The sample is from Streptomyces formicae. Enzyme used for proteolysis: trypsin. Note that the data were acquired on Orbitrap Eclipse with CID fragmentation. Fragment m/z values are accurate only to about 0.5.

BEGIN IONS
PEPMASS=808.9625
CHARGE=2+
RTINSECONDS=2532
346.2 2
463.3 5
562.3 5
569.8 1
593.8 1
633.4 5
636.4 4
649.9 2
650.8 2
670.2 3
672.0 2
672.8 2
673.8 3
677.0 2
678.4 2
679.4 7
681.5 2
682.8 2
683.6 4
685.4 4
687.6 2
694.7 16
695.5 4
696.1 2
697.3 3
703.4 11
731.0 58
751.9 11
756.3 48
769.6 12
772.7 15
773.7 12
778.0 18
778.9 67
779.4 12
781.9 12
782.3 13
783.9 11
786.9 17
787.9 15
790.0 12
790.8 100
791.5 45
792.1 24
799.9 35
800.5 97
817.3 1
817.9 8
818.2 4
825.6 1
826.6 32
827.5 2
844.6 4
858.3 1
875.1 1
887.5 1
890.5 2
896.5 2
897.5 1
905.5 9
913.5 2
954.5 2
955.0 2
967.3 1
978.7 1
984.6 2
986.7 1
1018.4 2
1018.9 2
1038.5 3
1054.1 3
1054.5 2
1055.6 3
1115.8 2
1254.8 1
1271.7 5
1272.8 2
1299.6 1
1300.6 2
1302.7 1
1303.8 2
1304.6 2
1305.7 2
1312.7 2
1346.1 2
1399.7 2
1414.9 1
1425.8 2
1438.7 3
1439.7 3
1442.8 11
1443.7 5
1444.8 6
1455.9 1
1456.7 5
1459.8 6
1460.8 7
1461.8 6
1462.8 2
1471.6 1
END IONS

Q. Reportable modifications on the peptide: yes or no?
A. Yes, modified as follows: a TMTpro tag on the N-terminus.

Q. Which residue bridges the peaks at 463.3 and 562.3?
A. Gap of 99.0 observed, consistent with residue mass 99.1 for valine (V).

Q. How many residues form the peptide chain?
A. Residues: 13.

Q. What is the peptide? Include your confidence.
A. [TMTpro]-GTVAASNPIRGNR
How sure: 0.99

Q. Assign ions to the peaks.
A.
346.2  y3
463.3  b2
562.3  b3
633.4  b4
791.5  b6
799.9  p-18(2+)
826.6  y7
827.5  y7 13C
905.5  b7
913.5  y8
1038.5  y10-17
1055.6  y10
1271.7  b10
1272.8  b10 13C
1442.8  b12
1443.7  b12 13C

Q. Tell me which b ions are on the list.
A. b2, b3, b4, b6, b7, b10 and b12.

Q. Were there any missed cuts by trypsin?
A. Missed after R10; count 1.